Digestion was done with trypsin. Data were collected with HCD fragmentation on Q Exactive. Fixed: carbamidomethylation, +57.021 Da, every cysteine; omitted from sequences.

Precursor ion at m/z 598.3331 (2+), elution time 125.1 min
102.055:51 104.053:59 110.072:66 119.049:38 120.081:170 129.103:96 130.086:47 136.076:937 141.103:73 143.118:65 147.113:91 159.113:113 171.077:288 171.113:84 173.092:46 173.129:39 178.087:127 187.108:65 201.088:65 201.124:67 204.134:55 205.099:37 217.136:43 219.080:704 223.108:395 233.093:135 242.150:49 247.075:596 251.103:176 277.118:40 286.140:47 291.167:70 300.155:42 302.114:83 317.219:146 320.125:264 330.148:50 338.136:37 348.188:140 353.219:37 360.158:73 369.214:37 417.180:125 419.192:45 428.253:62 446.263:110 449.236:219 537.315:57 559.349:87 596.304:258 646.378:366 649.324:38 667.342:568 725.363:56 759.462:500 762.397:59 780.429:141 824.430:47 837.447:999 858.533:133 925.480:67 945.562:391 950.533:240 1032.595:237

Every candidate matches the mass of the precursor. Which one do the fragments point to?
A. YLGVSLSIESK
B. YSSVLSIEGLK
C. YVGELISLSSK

YSSVLSIEGLK (B). For the b and y ions, the match counts are 2 for A, 11 for B and 3 for C.

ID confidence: near certain
Peak identities: 102.06: Imm-E | 129.10: y1-18 | 130.09: y1-17 | 136.08: Imm-Y | 147.11: y1 | 223.11: a2 | 233.09: b2-18 | 251.10: b2 | 300.16: int(IEG) | 317.22: y3 | 320.13: b3-18 | 338.14: b3 | 419.19: b4-18 | 428.25: y4-18 | 446.26: y4 | 559.35: y5 | 646.38: y6 | 759.46: y7 | 858.53: y8 | 945.56: y9 | 1032.60: y10